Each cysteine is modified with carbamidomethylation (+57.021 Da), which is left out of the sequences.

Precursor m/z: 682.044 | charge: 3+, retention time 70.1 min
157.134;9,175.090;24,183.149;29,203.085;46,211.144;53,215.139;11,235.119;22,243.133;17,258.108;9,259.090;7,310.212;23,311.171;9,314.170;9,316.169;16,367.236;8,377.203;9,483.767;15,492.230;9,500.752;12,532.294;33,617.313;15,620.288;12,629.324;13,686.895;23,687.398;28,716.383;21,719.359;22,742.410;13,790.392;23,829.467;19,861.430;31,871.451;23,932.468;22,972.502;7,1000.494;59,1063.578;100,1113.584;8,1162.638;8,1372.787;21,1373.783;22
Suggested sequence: MAIEAGVPIVPHIVWGAQR (99%)
Modifications: none
Formula: C94H150N26O23S
Monoisotopic mass: 2043.1088 Da
Intensity explained: 67%
Backbone bonds with an ion: 9 of 18
Measured neutral mass: 2043.110 Da
Residues whose order the peaks leave open: M1-A2, E4-V7, P8-I9, W15-R19
Assignments:
617.313  y5
716.383  y6
829.467  y7
483.767  y8++
1063.578  y9
532.294  y9++
1162.638  y10
1372.787  y12
686.895  y12++
203.085  b2
316.169  b3
175.090  a2
183.149  PI-CO internal
211.144  PI internal
215.139  IE-CO internal
235.119  PH internal
243.133  IE internal
258.108  EAG internal
310.212  VPI internal
314.170  AIE internal
367.236  GVPI internal
687.398  y12++ iso1
1373.783  y12 iso1

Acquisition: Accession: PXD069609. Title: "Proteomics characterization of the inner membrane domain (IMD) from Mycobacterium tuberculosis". Source organism: Mycobacterium tuberculosis TBR27. Membrane fractions pelleted, SDS-PAGE short run, in-gel trypsin digestion; nanoLC on C18 column, 150 min gradient, Q Exactive DDA, HCD. Sample details: material: inner membrane domain fraction; medium: Middlebrook 7H9 with OADC. The peptides come from proteins digested with trypsin. Acquisition was done on Q Exactive.